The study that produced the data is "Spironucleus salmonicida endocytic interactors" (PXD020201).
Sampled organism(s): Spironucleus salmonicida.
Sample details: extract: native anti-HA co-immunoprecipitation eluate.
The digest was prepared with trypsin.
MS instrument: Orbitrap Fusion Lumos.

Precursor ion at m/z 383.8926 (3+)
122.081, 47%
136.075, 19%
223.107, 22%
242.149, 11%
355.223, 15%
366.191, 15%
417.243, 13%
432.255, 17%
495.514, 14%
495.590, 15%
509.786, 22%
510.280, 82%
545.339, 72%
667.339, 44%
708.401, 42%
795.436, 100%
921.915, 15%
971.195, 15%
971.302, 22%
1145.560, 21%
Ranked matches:
1. IQLSYLERK (confidence 99%)
PTMs: none
Chemical formula: C52H88N14O15
Calculated monoisotopic mass: 1148.6554 Da
Bonds covered: 5 of 8
Taxon: Spironucleus salmonicida
Observed mass: 1148.656 Da
Order not shown by the fragments: I1-Q2, E7-K9
Fragment annotation:
136.08  Imm-Y
242.15  b2
432.26  y3
509.79  y8-18^2
510.28  y8-17^2
545.34  y4
708.40  y5
795.44  y6